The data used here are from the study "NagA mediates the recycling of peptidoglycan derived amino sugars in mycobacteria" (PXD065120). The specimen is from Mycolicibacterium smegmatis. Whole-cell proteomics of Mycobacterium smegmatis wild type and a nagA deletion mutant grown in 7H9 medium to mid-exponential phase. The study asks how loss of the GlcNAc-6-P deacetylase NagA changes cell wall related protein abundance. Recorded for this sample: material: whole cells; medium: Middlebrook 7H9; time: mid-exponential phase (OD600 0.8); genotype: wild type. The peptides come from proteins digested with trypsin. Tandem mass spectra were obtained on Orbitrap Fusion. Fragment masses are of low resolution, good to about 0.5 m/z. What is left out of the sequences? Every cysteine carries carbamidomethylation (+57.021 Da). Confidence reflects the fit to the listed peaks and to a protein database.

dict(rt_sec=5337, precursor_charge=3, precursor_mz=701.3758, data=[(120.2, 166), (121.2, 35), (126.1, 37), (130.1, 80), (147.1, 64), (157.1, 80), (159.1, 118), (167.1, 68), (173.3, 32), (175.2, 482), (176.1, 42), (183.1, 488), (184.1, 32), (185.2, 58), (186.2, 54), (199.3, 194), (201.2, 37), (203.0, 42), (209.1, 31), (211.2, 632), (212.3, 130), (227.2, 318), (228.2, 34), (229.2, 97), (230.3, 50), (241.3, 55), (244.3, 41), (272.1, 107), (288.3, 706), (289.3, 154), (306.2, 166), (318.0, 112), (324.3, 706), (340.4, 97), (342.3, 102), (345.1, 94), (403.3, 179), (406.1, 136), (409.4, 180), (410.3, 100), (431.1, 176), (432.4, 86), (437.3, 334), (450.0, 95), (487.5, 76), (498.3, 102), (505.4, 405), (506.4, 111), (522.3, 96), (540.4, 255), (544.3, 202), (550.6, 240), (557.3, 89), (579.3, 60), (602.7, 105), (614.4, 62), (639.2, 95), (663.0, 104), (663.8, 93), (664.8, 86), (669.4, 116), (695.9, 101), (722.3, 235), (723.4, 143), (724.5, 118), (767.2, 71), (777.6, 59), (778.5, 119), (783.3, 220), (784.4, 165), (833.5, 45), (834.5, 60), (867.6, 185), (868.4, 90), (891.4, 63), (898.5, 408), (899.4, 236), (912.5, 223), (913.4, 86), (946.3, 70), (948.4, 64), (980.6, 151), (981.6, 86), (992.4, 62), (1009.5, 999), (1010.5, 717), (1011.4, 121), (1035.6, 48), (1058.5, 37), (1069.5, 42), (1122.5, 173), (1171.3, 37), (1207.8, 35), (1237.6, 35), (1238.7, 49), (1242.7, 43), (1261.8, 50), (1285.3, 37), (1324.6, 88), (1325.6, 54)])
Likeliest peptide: IPLLLLDSDIPENEHDLR (almost certain, 99%)
Modifications: none
Elemental formula: C93H152N24O31
Calculated mass: 2101.1055 Da
Bonds covered: 14 of 17
Protein: glycogen phosphorylase (MSMEG_4915, A0R1Y2)
Protein's organism: Mycolicibacterium smegmatis
Residues the ladder does not order: I1-P2, L5-D7
Matched peaks:
157.1,y1-H2O
175.2,y1
183.1,a2
211.2,b2
288.3,y2
306.2,b3-H2O
324.3,b3
403.3,y3
409.4,a4
437.3,b4
505.4,y8++
522.3,y4-H2O
540.4,y4
663.0,y11++
669.4,y5
778.5,b7
783.3,y6
833.5,y14++
912.5,y7
913.4,y7 13C
980.6,b9
981.6,b9 13C
992.4,y8-NH3
1009.5,y8
1010.5,y8 13C
1122.5,y9
1237.6,y10
1324.6,y11
1325.6,y11 13C